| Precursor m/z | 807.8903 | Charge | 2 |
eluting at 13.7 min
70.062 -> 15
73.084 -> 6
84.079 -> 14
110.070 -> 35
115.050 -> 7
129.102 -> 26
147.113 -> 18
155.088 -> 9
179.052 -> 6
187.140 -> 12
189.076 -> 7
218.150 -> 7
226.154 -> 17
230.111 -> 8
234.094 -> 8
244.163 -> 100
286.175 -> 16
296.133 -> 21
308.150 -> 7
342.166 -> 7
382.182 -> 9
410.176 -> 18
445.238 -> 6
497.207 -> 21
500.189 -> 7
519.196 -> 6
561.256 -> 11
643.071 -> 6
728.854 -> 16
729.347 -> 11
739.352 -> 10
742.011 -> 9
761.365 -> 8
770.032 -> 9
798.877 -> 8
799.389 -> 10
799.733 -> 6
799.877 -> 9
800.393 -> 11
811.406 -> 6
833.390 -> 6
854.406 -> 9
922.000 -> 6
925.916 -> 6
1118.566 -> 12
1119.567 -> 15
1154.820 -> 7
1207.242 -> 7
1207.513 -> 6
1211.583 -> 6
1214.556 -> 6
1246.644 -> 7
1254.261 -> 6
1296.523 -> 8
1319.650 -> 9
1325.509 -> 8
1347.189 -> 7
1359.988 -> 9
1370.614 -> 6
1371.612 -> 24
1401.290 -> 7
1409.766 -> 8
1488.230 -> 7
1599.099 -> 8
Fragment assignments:
244.163	y2+
110.070	Imm-H
129.102	y1-H2O+
1371.612	b13+
296.133	b3+
497.207	b5+
410.176	b4+
147.113	y1+
226.154	y2-H2O+
728.854	y13++
1119.567	y10+ iso1
70.062	Imm-P
1118.566	y10+
561.256	y5+
382.182	a4+
854.406	b8+
1319.650	y12+
798.877	precursor-H2O++
761.365	y7+
342.166	y3-NH3+
Ranking:
* TGHNSPLFSLSDDPK [99%]
Formula: C70H107N19O25 | Theoretical neutral mass: 1613.7686 Da | Precursor error: -1.5 ppm | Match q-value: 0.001 | Peptide ends: one end was not made by the enzyme | Order not shown by the fragments: T1-G2, P6-F8, S9-L10, S11-D13

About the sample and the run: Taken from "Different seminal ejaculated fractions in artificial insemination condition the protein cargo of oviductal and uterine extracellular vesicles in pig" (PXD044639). In terms of species, the sample is from Sus scrofa domesticus. The protease used was trypsin. Dissociation method: CID.